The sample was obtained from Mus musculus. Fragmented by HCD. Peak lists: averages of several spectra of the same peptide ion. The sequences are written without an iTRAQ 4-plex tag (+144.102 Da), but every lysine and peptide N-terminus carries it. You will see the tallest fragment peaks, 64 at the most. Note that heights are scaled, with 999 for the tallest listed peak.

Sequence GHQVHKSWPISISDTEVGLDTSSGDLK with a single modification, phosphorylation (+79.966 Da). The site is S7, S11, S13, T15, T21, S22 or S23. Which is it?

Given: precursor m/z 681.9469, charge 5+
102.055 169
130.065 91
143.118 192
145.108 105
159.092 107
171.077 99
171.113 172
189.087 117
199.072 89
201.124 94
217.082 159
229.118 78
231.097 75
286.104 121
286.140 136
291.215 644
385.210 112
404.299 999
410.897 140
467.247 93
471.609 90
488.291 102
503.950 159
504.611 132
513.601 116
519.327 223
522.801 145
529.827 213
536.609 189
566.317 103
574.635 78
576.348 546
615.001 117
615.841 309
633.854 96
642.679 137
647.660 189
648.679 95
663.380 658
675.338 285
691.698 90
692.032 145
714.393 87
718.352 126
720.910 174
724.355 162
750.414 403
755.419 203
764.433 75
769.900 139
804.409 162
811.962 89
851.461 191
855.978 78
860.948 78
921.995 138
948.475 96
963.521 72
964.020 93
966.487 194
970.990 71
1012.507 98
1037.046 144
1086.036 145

The modification is assigned to S7: GHQVHKS(+79.97)WPISISDTEVGLDTSSGDLK. b10+++ at 513.601 and b10++ at 769.900 can be explained by S7 but not by S11. S7 fits b10+++ at 513.601 and b10++ at 769.900; the alternative, S13, fails to. On the basis of b10+++ at 513.601, b14+++ at 647.660 and b10++ at 769.900, the site that fits is S7, not T15.

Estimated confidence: very strong
Assignments: imm. E 102.06; internal-GL-CO 143.12; tag ion 145.11; imm. W 159.09; internal-TS-H2O 171.08; internal-GL 171.11; internal-TS 189.09; internal-DT-H2O 199.07; internal-IS 201.12; internal-DT 217.08; internal-EV 229.12; internal-TE 231.10; internal-EVG 286.14; y1+ 291.22; internal-VGLD 385.21; y2+ 404.30; b3+ 467.25; b6++ 488.29; b10+++ 513.60; y3+ 519.33; b7-H3PO4++ 522.80; b4+ 566.32; y4+ 576.35; b8-H3PO4++ 615.84; b14+++ 647.66; y5+ 663.38; b10-H3PO4++ 720.91; b16+++ 724.36; y6+ 750.41; b11-H3PO4++ 764.43; b10++ 769.90; b11-H2O++ 804.41; y7+ 851.46; b12-H2O++ 860.95; b14-H3PO4++ 922.00; y8-H2O+ 948.48; y8+ 966.49; b14++ 970.99; b15-H2O++ 1012.51; b16-H3PO4++ 1037.05; b16++ 1086.04